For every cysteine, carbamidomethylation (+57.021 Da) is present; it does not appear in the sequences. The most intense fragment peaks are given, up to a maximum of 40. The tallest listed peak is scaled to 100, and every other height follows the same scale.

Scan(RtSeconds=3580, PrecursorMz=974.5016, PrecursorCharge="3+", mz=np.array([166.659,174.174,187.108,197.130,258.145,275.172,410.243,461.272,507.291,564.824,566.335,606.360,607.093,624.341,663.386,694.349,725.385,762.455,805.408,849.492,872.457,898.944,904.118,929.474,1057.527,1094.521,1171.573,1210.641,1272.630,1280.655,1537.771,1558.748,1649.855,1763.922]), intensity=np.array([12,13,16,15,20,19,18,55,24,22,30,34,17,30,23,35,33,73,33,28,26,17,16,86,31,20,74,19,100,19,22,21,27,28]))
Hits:
* PVPNVVGVSLTTAEGDLTNQGFTYSVQK, probability 99%
Modifications: none
Elemental formula: C129H205N33O44
Error: +0.4 ppm
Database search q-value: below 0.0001
Protein: non-specific serine/threonine protein kinase (spk1, A0A0D8FWM5)
Species: Ferrimicrobium acidiphilum
Neutral mass: 2920.483 Da
Order not fixed by the main ion series: P1-V2, P3-V5, L10-L17, S25-V26, Q27-K28
Identified fragments: 275.172 y2+, 461.272 y4+, 624.341 y5+, 725.385 y6+, 872.457 y7+, 929.474 y8+, 1057.527 y9+, 1171.573 y10+, 1272.630 y11+, 197.130 b2+, 507.291 b5+, 606.360 b6+, 663.386 b7+, 762.455 b8+, 849.492 b9+, 1649.855 b17+, 258.145 y2-NH3+, 187.108 internal VS, 410.243 internal VPNV, 566.335 internal PNVVGV

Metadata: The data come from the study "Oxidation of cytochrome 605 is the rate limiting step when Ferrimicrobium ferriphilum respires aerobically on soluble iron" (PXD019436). Sampled organism(s): Ferrimicrobium acidiphilum DSM 19497. Recorded for this sample: strain: DSM 19497; material: cells. Enzyme: trypsin. MS instrument: Orbitrap Fusion | fragmentation: HCD.